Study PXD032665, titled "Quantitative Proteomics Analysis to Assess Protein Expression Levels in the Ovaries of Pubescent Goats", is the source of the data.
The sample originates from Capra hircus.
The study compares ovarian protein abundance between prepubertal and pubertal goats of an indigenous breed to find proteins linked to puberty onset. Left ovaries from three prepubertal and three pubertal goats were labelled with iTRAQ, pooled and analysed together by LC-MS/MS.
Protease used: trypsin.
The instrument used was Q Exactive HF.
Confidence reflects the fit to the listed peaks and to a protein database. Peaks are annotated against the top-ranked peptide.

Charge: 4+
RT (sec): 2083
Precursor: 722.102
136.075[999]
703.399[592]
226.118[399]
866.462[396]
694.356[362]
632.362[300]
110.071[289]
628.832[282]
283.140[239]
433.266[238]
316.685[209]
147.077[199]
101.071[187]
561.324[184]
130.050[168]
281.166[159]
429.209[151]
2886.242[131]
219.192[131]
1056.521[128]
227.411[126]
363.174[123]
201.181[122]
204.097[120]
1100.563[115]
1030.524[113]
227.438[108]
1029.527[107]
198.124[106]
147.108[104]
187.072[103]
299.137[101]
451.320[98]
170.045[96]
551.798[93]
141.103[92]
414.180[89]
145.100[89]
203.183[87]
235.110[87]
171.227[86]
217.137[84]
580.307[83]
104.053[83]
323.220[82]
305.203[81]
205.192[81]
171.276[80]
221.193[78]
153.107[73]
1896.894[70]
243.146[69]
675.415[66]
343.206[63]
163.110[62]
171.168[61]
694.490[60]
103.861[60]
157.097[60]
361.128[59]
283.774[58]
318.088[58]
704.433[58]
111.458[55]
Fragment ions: 101.071 [immonium Q], 104.053 [immonium M], 110.071 [immonium H], 130.050 [y1-NH3], 136.075 [immonium Y], 147.077 [y1], 187.072 [y2-NH3], 198.124 [int(PQ-CO)], 204.097 [y2], 226.118 [int(PQ)], 283.140 [int(PQG)], 363.174 [int(PQH)], 414.180 [int(PQGM)], 429.209 [y4], 433.266 [b1], 561.324 [b2], 632.362 [b3], 694.356 [y7], 703.399 [b4], 866.462 [b5], 1029.527 [b6], 1030.524 [b6 13C], 1056.521 [y10], 1100.563 [b7]
Potential peptides:
1. (itraq8)-QQAAYYAQTSPQGMPQHPPAPQGQ (99%)
Mods: an iTRAQ 8-plex tag on the N-terminus
Formula: C119[13C]7H189N36[15N]O39S
Monoisotopic mass: 2884.3869 Da
Share of listed intensity explained: 61%
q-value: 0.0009
Neutral mass: 2884.379 Da
Residues whose order the peaks leave open: Q8-M14, P15-H17, P18-A20, P21-Q22